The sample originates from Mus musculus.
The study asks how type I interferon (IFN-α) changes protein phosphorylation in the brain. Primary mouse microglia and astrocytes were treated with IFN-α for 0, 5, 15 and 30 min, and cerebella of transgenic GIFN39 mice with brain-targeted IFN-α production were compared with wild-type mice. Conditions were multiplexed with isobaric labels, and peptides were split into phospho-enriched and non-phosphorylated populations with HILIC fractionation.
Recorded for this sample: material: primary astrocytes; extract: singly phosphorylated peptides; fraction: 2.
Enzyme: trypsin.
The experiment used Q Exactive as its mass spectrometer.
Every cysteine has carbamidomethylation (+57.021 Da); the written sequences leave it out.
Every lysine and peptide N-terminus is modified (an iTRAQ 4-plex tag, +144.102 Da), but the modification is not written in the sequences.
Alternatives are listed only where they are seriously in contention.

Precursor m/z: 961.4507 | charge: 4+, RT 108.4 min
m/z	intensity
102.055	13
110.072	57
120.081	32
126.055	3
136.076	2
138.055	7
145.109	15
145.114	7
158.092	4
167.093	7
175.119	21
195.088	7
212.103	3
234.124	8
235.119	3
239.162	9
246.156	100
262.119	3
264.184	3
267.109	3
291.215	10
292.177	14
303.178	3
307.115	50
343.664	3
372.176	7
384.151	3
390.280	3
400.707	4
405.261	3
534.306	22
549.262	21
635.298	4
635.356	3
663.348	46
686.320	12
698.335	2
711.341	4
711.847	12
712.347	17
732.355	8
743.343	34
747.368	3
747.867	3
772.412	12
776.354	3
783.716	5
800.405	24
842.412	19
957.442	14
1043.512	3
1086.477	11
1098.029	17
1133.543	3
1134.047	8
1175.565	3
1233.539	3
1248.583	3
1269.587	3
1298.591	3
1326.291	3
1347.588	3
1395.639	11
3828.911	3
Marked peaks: y1 +R = 175.119, y2 +A = 246.156, y5 +STD = 549.262, y6 +H = 686.320, y6^2 = 343.664, y7 +G = 743.343, y7^2 = 372.176, y8 +V = 842.412, y9 +D = 957.442, y10 +E = 1086.477, y11 +F = 1233.539, y12 +N = 1347.588, b1 +F = 292.177, b2 +L = 405.261, b3 +E = 534.306, b4 +E = 663.348, b5 +H = 800.405, b5^2 = 400.707, b10 = 1269.587, b10^2 = 635.298, b19^2 = 1098.029, b19^3 = 732.355, b20^2 +A = 1133.543, b22^2 +TE = 1248.583, y1-NH3 = 158.092, b21-NH3^2 = 1175.565, a1 = 264.184, a4 = 635.356, a5 = 772.412, int GH-CO = 167.093, int GH = 195.088, int PGG = 212.103, int NF-CO = 234.124, int HP = 235.119, int NF = 262.119, int EH = 267.109, immonium E = 102.055, immonium H = 110.072, immonium F = 120.081, tag ion = 145.109
Possible peptides: {"FLEEHPGGEEVLREQAGGDATENFEDVGHSTDAR": "firm"}
PTMs: only the fixed ones | Cleavages seen: 18 of 33 | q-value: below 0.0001 | From protein: Cytochrome b5 (Cyb5a, P56395) | Neutral mass: 3841.774 Da